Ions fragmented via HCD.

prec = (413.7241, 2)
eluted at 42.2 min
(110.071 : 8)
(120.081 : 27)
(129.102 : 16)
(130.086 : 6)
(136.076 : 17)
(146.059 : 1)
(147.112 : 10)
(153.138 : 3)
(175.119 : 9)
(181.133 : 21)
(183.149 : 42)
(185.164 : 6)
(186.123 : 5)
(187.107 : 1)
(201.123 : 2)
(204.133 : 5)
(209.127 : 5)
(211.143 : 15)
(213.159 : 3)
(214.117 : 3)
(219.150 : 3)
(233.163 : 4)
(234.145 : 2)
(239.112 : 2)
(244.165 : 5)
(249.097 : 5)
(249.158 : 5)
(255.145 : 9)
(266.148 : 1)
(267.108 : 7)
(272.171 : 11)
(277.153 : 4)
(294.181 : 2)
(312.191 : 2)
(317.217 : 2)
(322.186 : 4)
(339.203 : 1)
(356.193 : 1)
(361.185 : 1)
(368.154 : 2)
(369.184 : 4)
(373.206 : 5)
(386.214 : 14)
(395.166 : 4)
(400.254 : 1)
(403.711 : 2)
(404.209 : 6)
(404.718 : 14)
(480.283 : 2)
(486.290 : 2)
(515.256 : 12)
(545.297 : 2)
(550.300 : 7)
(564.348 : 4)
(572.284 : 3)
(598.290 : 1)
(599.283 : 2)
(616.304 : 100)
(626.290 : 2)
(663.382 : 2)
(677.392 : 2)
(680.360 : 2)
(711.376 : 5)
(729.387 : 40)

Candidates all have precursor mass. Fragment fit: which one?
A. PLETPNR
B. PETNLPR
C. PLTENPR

C - PLTENPR. The counts of b and y ions that match are 5 for A, 3 for B and 8 for C.

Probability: 0.99
Explained peaks: 616.304: y5, 183.149: a2, 729.387: y6, 211.143: b2, 404.718: precursor-H2O^2, 386.214: y3, 515.256: y4, 272.171: y2, 175.119: y1, 255.145: y2-NH3, 711.376: y6-H2O, 369.184: y3-NH3, 294.181: b3-H2O, 599.283: y5-NH3, 312.191: b3, 598.290: y5-H2O, 356.193: y6-H2O^2